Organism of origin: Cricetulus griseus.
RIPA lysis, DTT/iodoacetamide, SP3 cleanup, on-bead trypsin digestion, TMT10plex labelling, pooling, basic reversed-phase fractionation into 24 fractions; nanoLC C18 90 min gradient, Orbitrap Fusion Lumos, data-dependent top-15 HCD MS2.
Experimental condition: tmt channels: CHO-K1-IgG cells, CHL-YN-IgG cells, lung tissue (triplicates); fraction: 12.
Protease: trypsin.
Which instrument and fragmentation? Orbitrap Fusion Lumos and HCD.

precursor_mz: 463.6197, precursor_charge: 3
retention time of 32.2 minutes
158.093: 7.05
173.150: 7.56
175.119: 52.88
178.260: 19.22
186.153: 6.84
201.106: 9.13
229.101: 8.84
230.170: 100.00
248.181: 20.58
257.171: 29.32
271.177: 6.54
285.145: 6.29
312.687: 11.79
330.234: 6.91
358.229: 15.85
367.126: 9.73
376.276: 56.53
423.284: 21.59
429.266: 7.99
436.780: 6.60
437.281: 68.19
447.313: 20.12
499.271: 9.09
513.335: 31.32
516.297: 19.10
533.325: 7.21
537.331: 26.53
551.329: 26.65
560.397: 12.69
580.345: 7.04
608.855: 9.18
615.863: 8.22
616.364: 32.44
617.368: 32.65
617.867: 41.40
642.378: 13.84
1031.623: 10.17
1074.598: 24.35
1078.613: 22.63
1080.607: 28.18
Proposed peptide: (tmt)-QASK(tmt)PMIR [firm, 99%]
Modified residues: a TMT 6/10/11-plex tag on the N-terminus and a TMT 6/10/11-plex tag on K4
Backbone bonds with an ion: 6 of 7
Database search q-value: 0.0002
Precursor neutral mass: 1387.837 Da
Stretches of unproven order: P5-M6
Fragment ions: 175.119 [y1+] | 1031.623 [y7+] | 358.229 [b1+] | 429.266 [b2+] | 516.297 [b3+] | 437.281 [b4++] | 551.329 [b6++] | 158.093 [y1-NH3+] | 271.177 [y2-NH3+] | 499.271 [b3-NH3+] | 330.234 [a1+] | 230.170 [whole tag]